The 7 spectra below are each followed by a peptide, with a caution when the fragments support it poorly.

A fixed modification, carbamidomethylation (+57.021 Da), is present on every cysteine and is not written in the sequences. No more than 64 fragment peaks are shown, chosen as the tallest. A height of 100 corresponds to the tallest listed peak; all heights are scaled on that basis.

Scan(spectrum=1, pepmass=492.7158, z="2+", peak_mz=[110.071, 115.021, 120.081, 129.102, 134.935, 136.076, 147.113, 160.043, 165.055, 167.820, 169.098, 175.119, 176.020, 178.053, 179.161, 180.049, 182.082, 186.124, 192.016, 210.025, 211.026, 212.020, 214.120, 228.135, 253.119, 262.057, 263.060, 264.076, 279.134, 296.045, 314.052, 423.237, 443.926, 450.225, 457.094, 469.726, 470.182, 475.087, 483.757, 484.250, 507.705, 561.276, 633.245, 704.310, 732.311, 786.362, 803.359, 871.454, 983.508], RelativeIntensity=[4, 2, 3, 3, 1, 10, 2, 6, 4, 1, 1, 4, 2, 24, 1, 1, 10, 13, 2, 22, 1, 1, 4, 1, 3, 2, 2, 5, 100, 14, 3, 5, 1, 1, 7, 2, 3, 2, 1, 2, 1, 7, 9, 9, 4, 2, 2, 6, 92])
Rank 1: CTAHYVAY
Reliability: tentative, 55%
Also possible: -
Explained peaks: {"immonium H": 110.071, "immonium Y": 136.076, "y1": 182.082, "y2": 253.119, "b4": 470.182, "b5": 633.245, "b6": 732.311, "b7": 803.359}

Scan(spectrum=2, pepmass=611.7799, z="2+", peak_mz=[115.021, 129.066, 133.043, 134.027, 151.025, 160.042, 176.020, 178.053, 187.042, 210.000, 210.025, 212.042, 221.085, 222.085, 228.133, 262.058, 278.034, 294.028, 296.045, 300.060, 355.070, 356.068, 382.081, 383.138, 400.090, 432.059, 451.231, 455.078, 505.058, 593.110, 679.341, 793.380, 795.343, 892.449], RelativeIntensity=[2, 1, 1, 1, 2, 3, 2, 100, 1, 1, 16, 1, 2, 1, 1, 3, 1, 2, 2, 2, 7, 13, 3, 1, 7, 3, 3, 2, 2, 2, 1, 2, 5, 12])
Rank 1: GAEGIGTGWSCK
Reliability: tentative, 60%
Also possible: -
Explained peaks: {"b2": 129.066, "immonium C(cam)": 133.043, "y7": 795.343}

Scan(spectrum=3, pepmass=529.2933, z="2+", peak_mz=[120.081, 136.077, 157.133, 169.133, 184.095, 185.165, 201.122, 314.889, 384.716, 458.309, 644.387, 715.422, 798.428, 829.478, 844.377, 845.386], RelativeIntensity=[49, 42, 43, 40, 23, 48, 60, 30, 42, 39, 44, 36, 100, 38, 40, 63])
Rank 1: VENAWGILR
Reliability: confident, 99%
Also possible: -
Bond coverage: 4 of 8
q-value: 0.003
Taxon: Homo sapiens
Specificity: one end was not made by the enzyme
Explained peaks: {"a2": 201.122, "y4": 458.309, "y5": 644.387, "y6": 715.422, "y7": 829.478}

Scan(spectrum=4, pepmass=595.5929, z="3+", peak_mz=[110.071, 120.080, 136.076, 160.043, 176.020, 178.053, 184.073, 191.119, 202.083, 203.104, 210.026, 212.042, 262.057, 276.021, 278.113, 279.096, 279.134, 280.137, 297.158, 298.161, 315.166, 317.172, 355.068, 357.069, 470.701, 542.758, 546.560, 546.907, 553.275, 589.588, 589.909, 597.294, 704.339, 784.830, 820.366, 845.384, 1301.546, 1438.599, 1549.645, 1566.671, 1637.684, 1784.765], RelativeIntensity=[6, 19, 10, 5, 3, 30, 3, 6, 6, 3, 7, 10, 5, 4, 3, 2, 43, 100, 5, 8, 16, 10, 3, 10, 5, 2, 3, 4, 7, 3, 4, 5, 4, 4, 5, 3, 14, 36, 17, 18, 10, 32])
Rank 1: FAQHGTFEYEYSQR + a sodium ion in place of a proton (+21.982 Da) (site open)
Reliability: tentative, 40%
Also possible: -
Explained peaks: {"immonium H": 110.071, "immonium F": 120.080, "immonium Y": 136.076, "a2": 191.119, "b8^2": 470.701, "y4": 553.275, "precursor-18^3": 589.588, "precursor-17^3": 589.909, "y6": 845.384, "y10": 1301.546, "y11": 1438.599, "y12-17": 1549.645, "y12": 1566.671, "y13": 1637.684, "precursor": 1784.765}

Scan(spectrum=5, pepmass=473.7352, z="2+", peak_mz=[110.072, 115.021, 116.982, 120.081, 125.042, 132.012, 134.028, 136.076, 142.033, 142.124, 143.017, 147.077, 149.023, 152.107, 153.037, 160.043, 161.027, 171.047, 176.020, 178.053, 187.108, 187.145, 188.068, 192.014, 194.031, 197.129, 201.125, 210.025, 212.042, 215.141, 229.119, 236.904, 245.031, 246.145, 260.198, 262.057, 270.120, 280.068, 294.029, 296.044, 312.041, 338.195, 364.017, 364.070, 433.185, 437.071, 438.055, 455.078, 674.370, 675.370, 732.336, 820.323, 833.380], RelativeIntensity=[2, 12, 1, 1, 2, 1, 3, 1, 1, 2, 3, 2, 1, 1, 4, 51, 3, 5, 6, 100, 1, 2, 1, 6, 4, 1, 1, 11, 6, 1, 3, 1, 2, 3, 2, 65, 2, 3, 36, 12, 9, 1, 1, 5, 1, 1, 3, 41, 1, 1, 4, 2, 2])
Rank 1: LTALDYHN
Reliability: doubtful, 35%
Also possible: -
Explained peaks: {"immonium H": 110.072, "immonium Y": 136.076, "a2": 187.145, "b2-18": 197.129, "b2": 215.141, "y2": 270.120, "y3": 433.185, "y6": 732.336, "y7": 833.380}

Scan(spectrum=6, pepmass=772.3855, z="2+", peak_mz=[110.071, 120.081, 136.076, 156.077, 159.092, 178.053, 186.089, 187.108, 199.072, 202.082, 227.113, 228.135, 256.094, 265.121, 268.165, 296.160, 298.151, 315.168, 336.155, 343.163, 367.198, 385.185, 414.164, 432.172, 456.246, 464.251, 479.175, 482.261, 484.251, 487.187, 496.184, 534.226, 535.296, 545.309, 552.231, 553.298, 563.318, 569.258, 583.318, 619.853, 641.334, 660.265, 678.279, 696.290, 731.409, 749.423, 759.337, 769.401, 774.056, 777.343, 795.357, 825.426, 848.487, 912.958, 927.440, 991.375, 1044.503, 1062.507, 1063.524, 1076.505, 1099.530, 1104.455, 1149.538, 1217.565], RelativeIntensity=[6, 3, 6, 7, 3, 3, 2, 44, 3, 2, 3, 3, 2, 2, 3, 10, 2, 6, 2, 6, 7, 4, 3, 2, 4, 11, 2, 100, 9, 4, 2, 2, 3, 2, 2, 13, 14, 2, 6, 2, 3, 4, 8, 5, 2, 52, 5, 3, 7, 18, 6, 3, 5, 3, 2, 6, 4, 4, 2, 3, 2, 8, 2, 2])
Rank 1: GSESATYVPVAPPTPA
Reliability: fairly confident, 90%
Also possible: -
Bond coverage: 6 of 15
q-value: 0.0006
Taxon: Homo sapiens
Specificity: one end was not made by the enzyme
Explained peaks: {"immonium Y": 136.076, "y2": 187.108, "b3-18": 256.094, "int PVA": 268.165, "int PPT": 296.160, "int ATY": 336.155, "y4-18": 367.198, "b5-18": 414.164, "b5": 432.172, "y5-18": 464.251, "y5": 482.261, "y6": 553.298, "int PVAPPT": 563.318, "b7-18": 678.279, "b7": 696.290, "y8-18": 731.409, "y8": 749.423, "b8-18": 777.343, "b8": 795.357, "y9": 848.487, "b11-18": 1044.503, "b11": 1062.507}

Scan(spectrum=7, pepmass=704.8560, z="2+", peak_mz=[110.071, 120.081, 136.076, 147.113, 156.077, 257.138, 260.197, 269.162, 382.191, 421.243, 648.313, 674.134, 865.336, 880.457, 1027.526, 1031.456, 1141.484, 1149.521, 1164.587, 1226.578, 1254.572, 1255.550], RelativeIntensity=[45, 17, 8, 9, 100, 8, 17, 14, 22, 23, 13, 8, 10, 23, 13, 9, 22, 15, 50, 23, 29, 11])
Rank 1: IMHFPTWVDLK and a sodium ion in place of a proton (+21.982 Da), position not fixed by the fragments
Reliability: fairly confident, 90%
Also possible: -
Taxon: Homo sapiens
Explained peaks: {"immonium H": 110.071, "immonium F": 120.081, "y1": 147.113, "y2": 260.197, "b3": 382.191, "y10^2": 648.313, "y7": 880.457, "y8": 1027.526, "b9": 1149.521, "y9": 1164.587}

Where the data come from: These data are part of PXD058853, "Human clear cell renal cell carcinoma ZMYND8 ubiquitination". This one is from Homo sapiens. Enzyme used for proteolysis: trypsin. Instrument used: LTQ Orbitrap Elite. Charge deconvolution was applied to those fragments whose charge was readable.